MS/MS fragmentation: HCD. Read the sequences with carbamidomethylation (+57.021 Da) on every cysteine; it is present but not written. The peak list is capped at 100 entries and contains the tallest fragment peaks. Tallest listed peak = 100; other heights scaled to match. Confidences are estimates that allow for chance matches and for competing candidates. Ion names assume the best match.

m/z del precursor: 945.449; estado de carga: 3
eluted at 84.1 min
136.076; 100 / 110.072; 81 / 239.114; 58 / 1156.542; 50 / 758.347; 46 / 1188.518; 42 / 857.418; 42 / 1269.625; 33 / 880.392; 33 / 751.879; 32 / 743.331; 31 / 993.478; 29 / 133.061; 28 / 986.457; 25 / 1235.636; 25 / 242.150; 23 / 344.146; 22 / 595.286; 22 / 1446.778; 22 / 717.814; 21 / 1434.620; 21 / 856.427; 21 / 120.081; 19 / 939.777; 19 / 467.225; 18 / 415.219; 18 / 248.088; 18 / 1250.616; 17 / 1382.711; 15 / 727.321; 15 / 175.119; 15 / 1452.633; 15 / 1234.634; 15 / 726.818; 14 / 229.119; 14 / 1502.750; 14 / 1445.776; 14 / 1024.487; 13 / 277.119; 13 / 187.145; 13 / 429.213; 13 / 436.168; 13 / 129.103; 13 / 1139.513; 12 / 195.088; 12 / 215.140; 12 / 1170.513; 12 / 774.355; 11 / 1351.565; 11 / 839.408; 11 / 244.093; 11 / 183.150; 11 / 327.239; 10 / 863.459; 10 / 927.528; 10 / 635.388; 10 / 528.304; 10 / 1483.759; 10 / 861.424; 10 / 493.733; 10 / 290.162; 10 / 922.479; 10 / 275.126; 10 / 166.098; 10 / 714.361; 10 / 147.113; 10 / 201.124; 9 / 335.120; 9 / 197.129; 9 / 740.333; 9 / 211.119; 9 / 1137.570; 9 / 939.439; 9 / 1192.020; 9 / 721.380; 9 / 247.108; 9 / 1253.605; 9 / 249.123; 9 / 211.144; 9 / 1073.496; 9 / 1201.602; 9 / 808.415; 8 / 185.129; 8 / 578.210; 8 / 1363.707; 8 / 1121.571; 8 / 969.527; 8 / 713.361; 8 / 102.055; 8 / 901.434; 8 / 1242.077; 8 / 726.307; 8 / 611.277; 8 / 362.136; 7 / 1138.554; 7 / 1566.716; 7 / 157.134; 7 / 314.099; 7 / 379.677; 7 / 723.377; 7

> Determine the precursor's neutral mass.
The m/z less the proton mass (1.00728), all multiplied by 3, is 2833.325 Da.

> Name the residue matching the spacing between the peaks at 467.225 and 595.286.
Observed difference: 128.061. Matching residue: glutamine (Q). Residue mass: 128.059.

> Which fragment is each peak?
133.06 [y1]; 248.09 [y2]; 335.12 [y3]; 436.17 [y4]; 743.33 [y7]; 880.39 [y8]; 993.48 [y9]; 1156.54 [y10]; 1269.63 [y11]; 1382.71 [y12]; 1483.76 [y13]; 1242.08 [y21^2]; 239.11 [b2]; 467.23 [b4]; 595.29 [b5]; 758.35 [b6]; 379.68 [b6^2]; 857.42 [b7]; 429.21 [b7^2]; 986.46 [b8]; 493.73 [b8^2]; 1073.50 [b9]; 1188.52 [b10]; 1452.63 [b12]; 726.82 [b12^2]; 1250.62 [b21^2]; 726.31 [y7-17]; 1139.51 [y10-17]; 740.33 [b6-18]; 839.41 [b7-18]; 1170.51 [b10-18]; 1434.62 [b12-18]; 717.81 [b12-18^2]; 774.36 [b13-18^2]; 211.12 [a2]; 939.44 [parent-18^3]; 939.78 [parent-17^3]; 187.15 [int TL-28]; 195.09 [int HG]; 197.13 [int TL-18]; 201.12 [int LD-28]; 215.14 [int TL]; 229.12 [int LD]; 244.09 [int DQ]; 275.13 [int HH]; 102.06 [imm. E]; 110.07 [imm. H]; 136.08 [imm. Y]; 727.32 [b12^2 isotope]

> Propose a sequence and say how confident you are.
HTLDQYVESDYTLLYLHHGLTSDN (confidence 99%)

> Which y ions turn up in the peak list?
y1, y2, y3, y4, y7, y8, y9, y10, y11, y12, y13 and y21.

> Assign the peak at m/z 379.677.
m/z 379.677 is due to b6^2, that is, the first 6 residues (HTLDQY), charge 2+.